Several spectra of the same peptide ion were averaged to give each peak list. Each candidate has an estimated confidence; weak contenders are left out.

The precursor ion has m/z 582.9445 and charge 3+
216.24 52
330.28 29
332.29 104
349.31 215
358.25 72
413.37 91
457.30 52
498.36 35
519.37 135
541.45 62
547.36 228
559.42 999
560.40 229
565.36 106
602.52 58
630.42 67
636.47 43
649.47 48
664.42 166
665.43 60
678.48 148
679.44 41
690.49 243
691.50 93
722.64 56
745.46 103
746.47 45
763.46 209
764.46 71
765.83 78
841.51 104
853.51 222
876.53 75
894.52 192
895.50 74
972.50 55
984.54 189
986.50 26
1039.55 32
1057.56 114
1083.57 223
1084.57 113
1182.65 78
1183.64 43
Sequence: DTPNHVVMYMPEVSK
Conf.: 99%
Mods: none
Molecular formula: C76H119N19O24S2
Theoretical neutral mass: 1745.8117 Da
Share of listed intensity explained: 75%
Ions assigned:
559.42 → y5
690.49 → y6
853.51 → y7
984.54 → y8
1083.57 → y9
1182.65 → y10
765.83 → y13^2
565.36 → b5
664.42 → b6
763.46 → b7
894.52 → b8
1057.56 → b9
216.24 → y2-18
541.45 → y5-18
547.36 → b5-18
745.46 → b7-18
876.53 → b8-18
1039.55 → b9-18
636.47 → a6
560.40 → y5 isotope
665.43 → b6 isotope
691.50 → y6 isotope
764.46 → b7 isotope
895.50 → b8 isotope
1084.57 → y9 isotope
1183.64 → y10 isotope

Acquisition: The sample analysed here came from Zea mays. Fragmentation: HCD. The fragment scans are low resolution (about ±0.5 m/z).